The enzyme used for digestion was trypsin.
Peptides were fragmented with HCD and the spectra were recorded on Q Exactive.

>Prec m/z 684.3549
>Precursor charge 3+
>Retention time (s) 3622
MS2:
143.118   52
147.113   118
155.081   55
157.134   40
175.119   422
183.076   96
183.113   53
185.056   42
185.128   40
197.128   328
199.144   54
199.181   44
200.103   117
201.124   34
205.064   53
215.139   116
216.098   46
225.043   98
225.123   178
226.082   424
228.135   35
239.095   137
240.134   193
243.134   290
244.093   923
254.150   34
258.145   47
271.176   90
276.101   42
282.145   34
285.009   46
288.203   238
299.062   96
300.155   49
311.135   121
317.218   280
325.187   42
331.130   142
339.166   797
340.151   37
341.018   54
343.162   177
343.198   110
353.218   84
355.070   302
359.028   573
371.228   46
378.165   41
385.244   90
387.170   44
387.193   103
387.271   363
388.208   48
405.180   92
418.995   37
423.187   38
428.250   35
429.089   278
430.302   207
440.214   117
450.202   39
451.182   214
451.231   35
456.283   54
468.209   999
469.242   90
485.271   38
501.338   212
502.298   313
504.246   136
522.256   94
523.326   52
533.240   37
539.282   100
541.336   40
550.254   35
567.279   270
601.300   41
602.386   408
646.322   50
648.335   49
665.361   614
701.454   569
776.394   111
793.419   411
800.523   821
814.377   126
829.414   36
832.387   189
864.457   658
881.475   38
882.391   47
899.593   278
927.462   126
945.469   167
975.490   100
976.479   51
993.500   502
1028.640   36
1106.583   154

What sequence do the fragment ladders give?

Precursor neutral mass is 2050.043 Da (m/z 684.3549, charge state 3+).

y ladder from the C-terminus, baseline water + proton = 19.018:
y1 175.119: +156.101 = R
y2 288.203: +113.084 = L/I
y3 387.271: +99.068 = V
y4 502.298: +115.027 = D
y5 665.361: +163.063 = Y
y6 793.419: +128.058 = Q
y7 864.457: +71.038 = A
y8 993.500: +129.043 = E
y9 1106.583: +113.083 = L/I
Going from the last y ion to the whole peptide (MH+): 944.47 = an unread stretch

b series, N-terminal end first, starting from the mass of a proton (1.007):
b ion 258.145: +257.138 = a gap that may be E + K, or R + T (this step gives no order)
b ion 405.180: +147.035 = M(+15.99)
b ion 533.240: +128.060 = a gap that may be Q, or A + G (this step gives no order)
b ion 646.322: +113.082 = L/I
b ion 832.387: +186.065 = a gap that may be W, or A + D, or E + G (this step gives no order)
b ion 945.469: +113.082 = L/I

These singly charged ions give only part of the sequence: {257.138}M[+15.9949]{128.060}L{186.065}LLEAQYDVLR. Each L may be isoleucine.

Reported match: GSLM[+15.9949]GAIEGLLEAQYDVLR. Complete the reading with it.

GSL accounts for the 257.138 gap (calc. 257.138).
GA accounts for the 128.060 gap (calc. 128.059).
EG accounts for the 186.065 gap (calc. 186.064).
Its calculated mass is 2050.040 Da, and the precursor gives 2050.043.

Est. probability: 99%
Peak assignments:
mz,ion
864.457,y7
665.361,y5
993.500,y8
175.119,y1
793.419,y6
387.271,y3
502.298,y4
288.203,y2
240.134,b3-18
832.387,b9
945.469,b10
1106.583,y9
814.377,b9-18
927.462,b10-18
776.394,y6-17
975.490,y8-18
405.180,b4
469.242,b6-64
271.176,y2-17
976.479,y8-17
646.322,b7
648.335,y5-17
300.155,int. IEG
388.208,y6-18^2
258.145,b3
387.170,b4-18
276.101,int. M[+15.9949]GA
378.165,int. YDV
485.271,y4-17
881.475,b10-64
533.240,b6
282.145,int. IEG-18